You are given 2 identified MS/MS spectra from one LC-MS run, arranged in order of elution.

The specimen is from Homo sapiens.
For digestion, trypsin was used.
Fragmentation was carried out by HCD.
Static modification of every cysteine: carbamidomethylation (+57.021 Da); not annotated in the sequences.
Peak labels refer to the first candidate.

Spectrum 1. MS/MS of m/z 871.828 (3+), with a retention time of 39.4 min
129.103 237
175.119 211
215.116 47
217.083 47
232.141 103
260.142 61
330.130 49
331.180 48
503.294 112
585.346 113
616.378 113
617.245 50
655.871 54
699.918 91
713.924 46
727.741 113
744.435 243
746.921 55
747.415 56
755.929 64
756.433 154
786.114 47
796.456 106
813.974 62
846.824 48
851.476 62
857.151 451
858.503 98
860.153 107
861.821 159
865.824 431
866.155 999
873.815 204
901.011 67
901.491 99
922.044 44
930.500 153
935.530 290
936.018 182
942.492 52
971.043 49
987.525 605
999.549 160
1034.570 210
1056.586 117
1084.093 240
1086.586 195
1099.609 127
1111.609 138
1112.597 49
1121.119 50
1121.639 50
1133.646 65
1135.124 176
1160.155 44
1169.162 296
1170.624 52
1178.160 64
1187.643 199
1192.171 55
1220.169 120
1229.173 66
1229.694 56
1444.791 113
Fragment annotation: [(175.119, "y1"), (215.116, "y2-NH3"), (232.141, "y2"), (260.142, "b2"), (331.180, "b3"), (503.294, "y5"), (585.346, "b10++"), (616.378, "y6"), (655.871, "b12-NH3++"), (713.924, "b13++"), (744.435, "y7"), (755.929, "b14-NH3++"), (796.456, "b7-NH3"), (813.974, "b15++"), (851.476, "y17++"), (865.824, "prec-H2O+++"), (866.155, "prec-NH3+++"), (901.011, "y18++"), (930.500, "y9"), (935.530, "b18++"), (987.525, "y10"), (999.549, "b19++"), (1034.570, "y20-NH3++"), (1084.093, "y21-NH3++"), (1086.586, "y11"), (1099.609, "b21++"), (1133.646, "y22-NH3++"), (1135.124, "b22++"), (1169.162, "y23-NH3++"), (1170.624, "y12-NH3"), (1187.643, "y12"), (1220.169, "b24++"), (1444.791, "y15")]
Rank 1: MKAVVQRVTRASVTVGGEQISAIGR (confidence 0.99)
Protein's organism: Homo sapiens

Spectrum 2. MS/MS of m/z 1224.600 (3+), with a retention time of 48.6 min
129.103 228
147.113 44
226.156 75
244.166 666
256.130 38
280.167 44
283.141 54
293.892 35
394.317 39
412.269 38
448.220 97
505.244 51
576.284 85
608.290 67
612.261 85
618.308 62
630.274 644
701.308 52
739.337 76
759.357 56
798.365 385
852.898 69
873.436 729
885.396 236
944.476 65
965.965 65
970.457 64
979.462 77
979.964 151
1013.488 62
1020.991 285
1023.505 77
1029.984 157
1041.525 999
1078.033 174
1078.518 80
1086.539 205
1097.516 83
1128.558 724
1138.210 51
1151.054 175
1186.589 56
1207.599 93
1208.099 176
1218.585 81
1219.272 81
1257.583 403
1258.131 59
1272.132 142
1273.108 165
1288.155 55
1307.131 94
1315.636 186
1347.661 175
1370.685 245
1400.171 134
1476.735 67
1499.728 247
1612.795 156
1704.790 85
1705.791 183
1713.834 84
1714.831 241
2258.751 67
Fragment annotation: [(129.103, "y1-H2O"), (147.113, "y1"), (226.156, "y2-H2O"), (244.166, "y2"), (256.130, "int(SPA)"), (283.141, "b3-H2O"), (448.220, "b4"), (505.244, "b5"), (576.284, "b6"), (618.308, "y6"), (739.337, "b7"), (759.357, "y8-NH3"), (852.898, "b15++"), (873.436, "y9"), (944.476, "y10"), (970.457, "b18-H2O++"), (979.462, "b18++"), (979.964, "b18++ M+1"), (1020.991, "b19-H2O++"), (1023.505, "y11-H2O"), (1029.984, "b19++"), (1041.525, "y11"), (1078.033, "b20-NH3++"), (1086.539, "b20++"), (1097.516, "b10"), (1128.558, "y12"), (1151.054, "b21++"), (1207.599, "b22++"), (1208.099, "b22++ M+1"), (1218.585, "prec-NH3+++"), (1257.583, "y13"), (1272.132, "b23++"), (1307.131, "b24-NH3++"), (1315.636, "b24++"), (1347.661, "b12"), (1370.685, "y14"), (1476.735, "b28++"), (1499.728, "y15"), (1612.795, "y16"), (1704.790, "b15"), (1705.791, "b33-NH3++"), (1713.834, "y17"), (1714.831, "y17 M+1")]
Rank 1: DGKFGAYMQVHIQNDGPVTIELESPAPGTATSDPK via the M+1 peak (confidence 0.90)
Protein's organism: Homo sapiens